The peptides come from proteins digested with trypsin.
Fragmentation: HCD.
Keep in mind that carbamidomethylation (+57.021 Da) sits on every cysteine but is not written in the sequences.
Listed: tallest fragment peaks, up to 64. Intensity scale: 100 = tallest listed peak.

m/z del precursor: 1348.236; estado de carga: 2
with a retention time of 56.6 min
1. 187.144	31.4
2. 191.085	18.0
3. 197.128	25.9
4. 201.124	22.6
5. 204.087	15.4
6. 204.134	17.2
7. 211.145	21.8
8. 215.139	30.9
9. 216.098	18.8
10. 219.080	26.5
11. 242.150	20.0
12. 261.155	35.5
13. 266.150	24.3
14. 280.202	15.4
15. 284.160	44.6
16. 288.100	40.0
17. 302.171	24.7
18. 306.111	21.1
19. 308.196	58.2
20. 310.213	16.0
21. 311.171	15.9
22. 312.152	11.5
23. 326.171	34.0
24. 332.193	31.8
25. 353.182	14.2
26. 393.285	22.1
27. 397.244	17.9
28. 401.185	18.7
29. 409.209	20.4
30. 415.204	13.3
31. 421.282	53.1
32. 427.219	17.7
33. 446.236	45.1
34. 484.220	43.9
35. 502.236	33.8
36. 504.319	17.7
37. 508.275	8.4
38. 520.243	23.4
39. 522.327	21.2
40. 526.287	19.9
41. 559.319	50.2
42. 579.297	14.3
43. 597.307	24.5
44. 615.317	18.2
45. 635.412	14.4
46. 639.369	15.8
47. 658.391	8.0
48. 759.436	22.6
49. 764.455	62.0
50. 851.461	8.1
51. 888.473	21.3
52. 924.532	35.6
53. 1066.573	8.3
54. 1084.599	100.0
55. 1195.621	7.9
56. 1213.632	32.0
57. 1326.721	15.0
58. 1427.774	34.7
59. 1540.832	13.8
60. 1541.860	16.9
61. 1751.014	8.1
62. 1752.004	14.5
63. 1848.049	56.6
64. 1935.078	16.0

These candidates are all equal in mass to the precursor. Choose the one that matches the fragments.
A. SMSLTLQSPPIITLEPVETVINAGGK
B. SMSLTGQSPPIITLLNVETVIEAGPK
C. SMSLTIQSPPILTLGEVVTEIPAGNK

Answer: A

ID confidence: very high, 99%
What each peak is: [(1084.599, "y11"), (308.196, "PPI internal"), (1848.049, "y18"), (421.282, "PPII internal"), (559.319, "y6"), (446.236, "y5"), (284.160, "SLT-H2O internal"), (288.100, "b3-H2O"), (924.532, "y18++"), (261.155, "y3"), (1427.774, "y14"), (326.171, "EPV internal"), (502.236, "b5-H2O"), (1213.632, "y12"), (332.193, "y4"), (187.144, "LT-CO internal"), (215.139, "LT internal"), (219.080, "b2"), (197.128, "PV internal"), (302.171, "SLT internal"), (520.243, "b5"), (201.124, "SL internal"), (759.436, "y8"), (211.145, "PI internal"), (888.473, "y9"), (522.327, "PPIIT internal"), (306.111, "b3"), (242.150, "LQ internal"), (526.287, "PVETV internal"), (216.098, "QS internal"), (401.185, "b4-H2O"), (615.317, "b6-H2O"), (191.085, "a2"), (427.219, "PVET internal"), (204.134, "y2"), (1935.078, "y19"), (639.369, "PVETVI internal"), (1326.721, "y13"), (635.412, "PPIITL internal"), (658.391, "y7"), (1195.621, "y12-H2O")]